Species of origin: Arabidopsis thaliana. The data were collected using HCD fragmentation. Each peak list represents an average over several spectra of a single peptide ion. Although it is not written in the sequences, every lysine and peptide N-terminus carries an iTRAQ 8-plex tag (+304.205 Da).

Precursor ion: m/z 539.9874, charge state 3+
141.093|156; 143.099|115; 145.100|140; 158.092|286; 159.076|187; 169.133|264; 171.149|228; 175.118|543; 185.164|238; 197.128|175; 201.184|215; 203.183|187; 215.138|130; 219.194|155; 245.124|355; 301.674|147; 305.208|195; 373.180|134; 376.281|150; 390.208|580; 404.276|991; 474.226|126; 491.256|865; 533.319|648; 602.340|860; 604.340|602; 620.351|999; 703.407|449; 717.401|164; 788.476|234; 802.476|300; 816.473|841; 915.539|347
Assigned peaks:
175.118	y1
390.208	y4
491.256	y5
604.340	y6
703.407	y7
802.476	y8
404.276	b1
533.319	b2
620.351	b3
717.401	b4
816.473	b5
915.539	b6
158.092	y1-NH3
245.124	y2-NH3
373.180	y4-NH3
474.226	y5-NH3
602.340	b3-H2O
376.281	a1
788.476	a5
159.076	internal-TG
169.133	internal-PV-CO
197.128	internal-PV
215.138	internal-IT
305.208	cleaved tag
Top hit: VESPVVVITGASR - 99%
Molecular formula: C64[13C]7H124N19[15N]O22; Share of listed intensity explained: 87%; From protein: 3-oxoacyl-[acyl-carrier-protein] reductase, chloroplastic (At1g24360, P33207); Residues whose order the peaks leave open: G10-S12